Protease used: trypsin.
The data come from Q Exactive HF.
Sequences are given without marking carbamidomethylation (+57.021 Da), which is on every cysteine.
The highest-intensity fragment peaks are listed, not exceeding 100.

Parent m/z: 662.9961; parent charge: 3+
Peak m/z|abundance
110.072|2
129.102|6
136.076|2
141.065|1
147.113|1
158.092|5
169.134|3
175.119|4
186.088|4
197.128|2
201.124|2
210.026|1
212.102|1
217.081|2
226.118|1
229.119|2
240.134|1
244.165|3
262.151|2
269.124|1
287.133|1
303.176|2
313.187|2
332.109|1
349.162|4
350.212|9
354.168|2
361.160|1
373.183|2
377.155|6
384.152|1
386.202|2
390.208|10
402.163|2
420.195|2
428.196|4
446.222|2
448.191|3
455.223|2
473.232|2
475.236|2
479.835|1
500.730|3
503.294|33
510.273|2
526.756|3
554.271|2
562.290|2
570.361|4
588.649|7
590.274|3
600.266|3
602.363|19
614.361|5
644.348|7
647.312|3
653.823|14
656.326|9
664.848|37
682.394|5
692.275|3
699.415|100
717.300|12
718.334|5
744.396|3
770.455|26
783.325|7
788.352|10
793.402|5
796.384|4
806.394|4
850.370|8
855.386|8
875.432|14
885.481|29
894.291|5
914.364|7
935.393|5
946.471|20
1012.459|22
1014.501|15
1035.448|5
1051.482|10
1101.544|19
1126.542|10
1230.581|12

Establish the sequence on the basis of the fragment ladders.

Precursor neutral mass is 1985.966 Da (m/z 662.9961, charge state 3+).

y series, read from the C-terminus, starting from water plus a proton (19.018):
y1 175.119: +156.101 = R
y2 303.176: +128.057 = Q
y3 390.208: +87.032 = S
y4 503.294: +113.086 = L/I
y5 602.363: +99.069 = V
y6 699.415: +97.052 = P
y7 770.455: +71.040 = A
y8 885.481: +115.026 = D
y10 1101.544: +216.063 = tentatively D + T, or E + S, order unknown
y11 1230.581: +129.037 = E
Remaining mass between the last y ion and MH+: 756.39 = residues left unassigned

For the b series, read from the N-terminus and start from a proton (1.007):
b2 186.088: +185.081 = tentatively A + N, or G + Q, order unknown
b3 287.133: +101.045 = T
b4 402.163: +115.030 = D

From b 402.163, y 1230.581 and the neutral mass: 355.24 = residues left unassigned

What the steps support is [185.081]TD[355.24]E[216.063]DAPVLSQR; they leave the rest open. L = Leu or Ile.

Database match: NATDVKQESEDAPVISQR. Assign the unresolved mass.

The gap of 185.081 is NA, calculated 185.080.
The gap of 355.24 is VKQ, calculated 355.222.
The gap of 216.063 is SE, calculated 216.075.
Its calculated mass is 1985.965 Da, and the precursor gives 1985.966.

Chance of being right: 0.99
What each peak is: 158.092 a2; 169.134 int(PV-CO); 175.119 y1; 186.088 b2; 197.128 int(PV); 201.124 int(IS); 217.081 int(TD); 269.124 b3-H2O; 287.133 b3; 303.176 y2; 332.109 int(SED); 350.212 y6++; 373.183 y3-NH3; 384.152 b4-H2O; 386.202 int(KQE); 390.208 y3; 402.163 b4; 473.232 int(KQES); 503.294 y4; 600.266 b11-H2O++; 602.363 y5; 682.394 y6-NH3; 699.415 y6; 770.455 y7; 793.402 y14++; 885.481 y8; 1101.544 y10; 1230.581 y11